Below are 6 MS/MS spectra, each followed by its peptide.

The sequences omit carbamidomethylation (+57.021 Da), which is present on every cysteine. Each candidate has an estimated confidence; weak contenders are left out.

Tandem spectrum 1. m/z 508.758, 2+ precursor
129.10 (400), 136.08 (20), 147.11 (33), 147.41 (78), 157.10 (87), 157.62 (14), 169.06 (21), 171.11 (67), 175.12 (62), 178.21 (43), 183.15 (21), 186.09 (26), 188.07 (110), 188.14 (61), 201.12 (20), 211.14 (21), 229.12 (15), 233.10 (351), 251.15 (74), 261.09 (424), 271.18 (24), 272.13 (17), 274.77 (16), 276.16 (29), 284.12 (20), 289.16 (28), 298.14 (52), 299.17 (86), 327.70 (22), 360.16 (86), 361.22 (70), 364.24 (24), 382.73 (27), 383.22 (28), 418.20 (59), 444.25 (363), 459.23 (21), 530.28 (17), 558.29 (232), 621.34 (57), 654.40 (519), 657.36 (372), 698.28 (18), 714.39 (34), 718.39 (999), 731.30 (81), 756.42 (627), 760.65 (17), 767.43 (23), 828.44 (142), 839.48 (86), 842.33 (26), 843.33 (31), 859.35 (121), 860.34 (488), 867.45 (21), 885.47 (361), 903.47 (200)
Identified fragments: 147.11 y1, 276.16 y2, 444.25 y4, 558.29 y5, 657.36 y6, 756.42 y7, 885.47 y8, 261.09 b2, 360.16 b3, 459.23 b4, 129.10 y1-H2O, 867.45 y8-H2O, 233.10 a2, 298.14 int PAE
Leading candidate: MEVVNPAEK (high)

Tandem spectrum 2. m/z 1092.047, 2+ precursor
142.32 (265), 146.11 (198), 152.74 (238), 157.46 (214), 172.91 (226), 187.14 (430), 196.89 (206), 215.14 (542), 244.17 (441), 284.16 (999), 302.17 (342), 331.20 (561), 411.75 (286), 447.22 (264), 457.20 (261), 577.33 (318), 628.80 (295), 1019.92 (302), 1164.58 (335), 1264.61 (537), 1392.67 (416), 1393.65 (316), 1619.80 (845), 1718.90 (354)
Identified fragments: 244.17 y2, 331.20 y3, 1264.61 y11, 1392.67 y12, 1619.80 y14, 215.14 b2, 302.17 b3, 284.16 b3-H2O, 187.14 a2
Leading candidate: TLSYVNLQTNDEEVVFSPK (fairly high)

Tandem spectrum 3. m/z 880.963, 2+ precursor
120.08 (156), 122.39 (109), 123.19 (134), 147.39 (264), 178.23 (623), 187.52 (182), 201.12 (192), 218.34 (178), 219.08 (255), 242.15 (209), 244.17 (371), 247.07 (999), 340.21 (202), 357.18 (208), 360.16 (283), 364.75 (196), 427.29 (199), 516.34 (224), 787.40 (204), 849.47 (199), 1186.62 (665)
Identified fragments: 244.17 y2, 849.47 y7, 247.07 b2, 360.16 b3, 219.08 a2, 357.18 int LQD
Leading candidate: DMLQDPIVSEYLIPK (fairly high)

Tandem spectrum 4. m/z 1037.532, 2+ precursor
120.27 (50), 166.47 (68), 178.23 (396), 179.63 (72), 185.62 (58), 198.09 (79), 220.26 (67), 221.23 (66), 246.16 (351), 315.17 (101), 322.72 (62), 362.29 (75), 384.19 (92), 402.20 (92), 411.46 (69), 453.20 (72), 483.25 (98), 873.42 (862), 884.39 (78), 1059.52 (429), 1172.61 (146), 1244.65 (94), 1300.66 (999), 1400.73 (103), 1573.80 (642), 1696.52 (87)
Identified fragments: 246.16 y2, 873.42 y8, 1059.52 y10, 1172.61 y11, 1300.66 y13, 1573.80 y16, 315.17 b3, 402.20 b4, 384.19 b4-H2O, 483.25 b5-H2O
Leading candidate: SVQSVSSVGALSVPWSAADAR (fairly high)

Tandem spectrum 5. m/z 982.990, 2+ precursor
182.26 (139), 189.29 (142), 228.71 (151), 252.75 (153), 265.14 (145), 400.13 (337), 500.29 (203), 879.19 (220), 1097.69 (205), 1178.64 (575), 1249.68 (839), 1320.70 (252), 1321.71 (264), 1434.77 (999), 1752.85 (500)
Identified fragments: 1178.64 y10, 1249.68 y11, 1320.70 y12, 1434.77 y13, 400.13 b3-H2O, 1321.71 y12 13C
Leading candidate: EQCINAATTAEFIDLLR (fairly high)

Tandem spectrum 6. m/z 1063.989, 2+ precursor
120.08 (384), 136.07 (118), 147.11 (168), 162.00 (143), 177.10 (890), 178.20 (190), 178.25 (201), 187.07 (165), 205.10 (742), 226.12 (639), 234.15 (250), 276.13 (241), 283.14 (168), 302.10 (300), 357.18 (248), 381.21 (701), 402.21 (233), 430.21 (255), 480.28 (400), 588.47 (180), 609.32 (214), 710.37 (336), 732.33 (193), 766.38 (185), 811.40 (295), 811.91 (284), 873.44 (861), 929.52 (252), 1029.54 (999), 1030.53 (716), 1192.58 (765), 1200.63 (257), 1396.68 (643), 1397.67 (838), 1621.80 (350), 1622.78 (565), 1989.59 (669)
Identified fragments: 147.11 y1, 234.15 y2, 381.21 y3, 480.28 y4, 609.32 y5, 710.37 y6, 873.44 y7, 1029.54 y9, 1192.58 y10, 1396.68 y12, 1621.80 y14, 811.40 y14(2+), 205.10 b2, 276.13 b3, 177.10 a2, 187.07 int AD, 226.12 int PQ, 283.14 int PQG, 302.10 int ADD, 430.21 int PQGF, 120.08 immonium F, 136.07 immonium Y
Leading candidate: GFADDPQGFYGVYTEVFSK (high)

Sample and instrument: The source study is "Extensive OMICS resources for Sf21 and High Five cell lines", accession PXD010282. Species in the dataset: Spodoptera frugiperda and Trichoplusia ni. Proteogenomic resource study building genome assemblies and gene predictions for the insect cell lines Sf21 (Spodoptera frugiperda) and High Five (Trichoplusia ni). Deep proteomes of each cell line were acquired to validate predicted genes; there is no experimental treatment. Enzyme used for proteolysis: trypsin. Fragments with a clear isotope pattern were recalculated as singly charged ions.